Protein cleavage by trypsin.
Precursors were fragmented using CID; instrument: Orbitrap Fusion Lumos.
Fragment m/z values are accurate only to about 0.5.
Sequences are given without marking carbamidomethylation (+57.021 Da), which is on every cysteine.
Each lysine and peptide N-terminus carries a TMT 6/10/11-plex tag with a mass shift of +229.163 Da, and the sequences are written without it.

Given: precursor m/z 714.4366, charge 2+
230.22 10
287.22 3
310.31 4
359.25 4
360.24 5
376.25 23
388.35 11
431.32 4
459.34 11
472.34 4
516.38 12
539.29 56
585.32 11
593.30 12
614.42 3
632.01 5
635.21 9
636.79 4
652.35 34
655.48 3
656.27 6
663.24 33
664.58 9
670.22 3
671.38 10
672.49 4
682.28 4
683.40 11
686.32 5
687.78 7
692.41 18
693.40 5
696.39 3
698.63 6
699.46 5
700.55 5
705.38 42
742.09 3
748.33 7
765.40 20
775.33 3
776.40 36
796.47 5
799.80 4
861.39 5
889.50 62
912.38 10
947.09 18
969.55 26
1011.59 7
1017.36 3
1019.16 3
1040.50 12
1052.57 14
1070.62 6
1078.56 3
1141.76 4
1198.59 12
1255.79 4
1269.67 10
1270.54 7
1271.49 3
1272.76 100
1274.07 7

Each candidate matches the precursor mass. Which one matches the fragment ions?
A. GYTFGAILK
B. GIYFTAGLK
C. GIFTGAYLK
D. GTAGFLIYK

Best fit: D
Matching b and y ions: 5 for A, 5 for B, 7 for C and 16 for D.

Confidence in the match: 99%
Ion assignments: 287.22 [b1]; 359.25 [y1-NH3]; 360.24 [a2]; 376.25 [y1]; 388.35 [b2]; 431.32 [a3]; 459.34 [b3]; 516.38 [b4]; 539.29 [y2]; 652.35 [y3]; 663.24 [b5]; 705.38 [precursor-H2O 2+]; 765.40 [y4]; 776.40 [b6]; 889.50 [b7]; 969.55 [y6]; 1040.50 [y7]; 1052.57 [b8]; 1141.76 [y8]